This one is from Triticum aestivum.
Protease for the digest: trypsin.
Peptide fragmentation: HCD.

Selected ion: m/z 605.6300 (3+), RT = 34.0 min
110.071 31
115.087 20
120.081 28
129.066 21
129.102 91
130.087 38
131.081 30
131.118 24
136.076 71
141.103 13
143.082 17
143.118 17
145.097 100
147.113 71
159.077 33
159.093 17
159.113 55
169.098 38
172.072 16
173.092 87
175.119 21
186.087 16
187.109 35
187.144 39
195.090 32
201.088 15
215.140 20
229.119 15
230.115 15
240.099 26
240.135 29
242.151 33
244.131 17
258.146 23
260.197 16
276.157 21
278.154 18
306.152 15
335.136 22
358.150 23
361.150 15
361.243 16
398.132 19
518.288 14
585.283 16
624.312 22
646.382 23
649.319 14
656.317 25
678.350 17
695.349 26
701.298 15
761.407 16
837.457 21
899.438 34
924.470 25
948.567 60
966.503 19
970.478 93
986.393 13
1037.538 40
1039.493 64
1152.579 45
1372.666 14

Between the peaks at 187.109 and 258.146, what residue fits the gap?
Gap 71.037: alanine (A), residue mass 71.037.

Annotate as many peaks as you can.
147.113 → y(1)
276.157 → y(2)
518.288 → y(4)
646.382 → y(5)
761.407 → y(6)
924.470 → y(7)
1039.493 → y(8)
1152.579 → y(9)
1372.666 → y(11)
187.109 → b(2)
258.146 → b(3)
649.319 → b(12) 2+
129.102 → y(1)-H2O
130.087 → y(1)-NH3
169.098 → b(2)-H2O
240.135 → b(3)-H2O
159.113 → a(2)
230.115 → internal SAA
335.136 → internal NGY
136.076 → imm Y

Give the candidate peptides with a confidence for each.
VSAANGYIDYDKLEEK
P(correct): 0.99

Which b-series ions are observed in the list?
b2, b3 and b12.

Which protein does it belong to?
Serine hydroxymethyltransferase (LOC123054800, A0A1D5UPW5), residues 161 to 176; it is shared, with other genes numbering 1.